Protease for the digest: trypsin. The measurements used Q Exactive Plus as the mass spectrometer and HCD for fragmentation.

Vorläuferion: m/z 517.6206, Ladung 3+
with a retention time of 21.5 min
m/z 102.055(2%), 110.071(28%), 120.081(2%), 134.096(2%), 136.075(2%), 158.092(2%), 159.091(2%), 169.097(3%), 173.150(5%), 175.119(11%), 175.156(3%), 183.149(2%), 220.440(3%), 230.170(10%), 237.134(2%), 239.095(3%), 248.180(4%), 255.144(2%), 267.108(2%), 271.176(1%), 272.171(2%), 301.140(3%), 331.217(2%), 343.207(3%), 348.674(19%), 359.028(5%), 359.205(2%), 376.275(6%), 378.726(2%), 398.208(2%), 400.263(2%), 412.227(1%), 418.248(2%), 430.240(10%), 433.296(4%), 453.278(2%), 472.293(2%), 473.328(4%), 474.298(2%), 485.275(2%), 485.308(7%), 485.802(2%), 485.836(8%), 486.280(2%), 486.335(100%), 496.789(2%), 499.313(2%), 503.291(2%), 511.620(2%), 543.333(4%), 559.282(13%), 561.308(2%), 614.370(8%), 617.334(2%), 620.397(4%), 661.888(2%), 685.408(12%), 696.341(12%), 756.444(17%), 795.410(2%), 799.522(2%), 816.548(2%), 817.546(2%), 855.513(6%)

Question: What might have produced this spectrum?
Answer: [+229.1629]-ELAAAAVHEASPR [99%]

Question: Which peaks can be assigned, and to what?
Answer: 175.119 is y1 | 272.171 is y2 | 359.205 is y3 | 430.240 is y4 | 559.282 is y5 | 696.341 is y6 | 348.674 is y6^2+ | 795.410 is y7 | 398.208 is y7^2+ | 472.293 is b2 | 543.333 is b3 | 614.370 is b4 | 685.408 is b5 | 756.444 is b6 | 855.513 is b7 | 496.789 is b8^2+ | 561.308 is b9^2+ | 158.092 is y1-NH3 | 255.144 is y2-NH3 | 412.227 is y4-H2O | 331.217 is a1 | 511.620 is p-H2O^3+ | 237.134 is int VH | 267.108 is int HE | 102.055 is E immonium | 110.071 is H immonium | 230.170 is whole tag

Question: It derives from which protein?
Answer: PAS domain S-box protein (DQK91_16350, A0A6P1ZER2), residues 183 to 195.

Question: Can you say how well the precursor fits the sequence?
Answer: The expected m/z is 517.6211, making the error -1.0 ppm.

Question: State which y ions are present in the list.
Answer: y1, y2, y3, y4, y5, y6 and y7.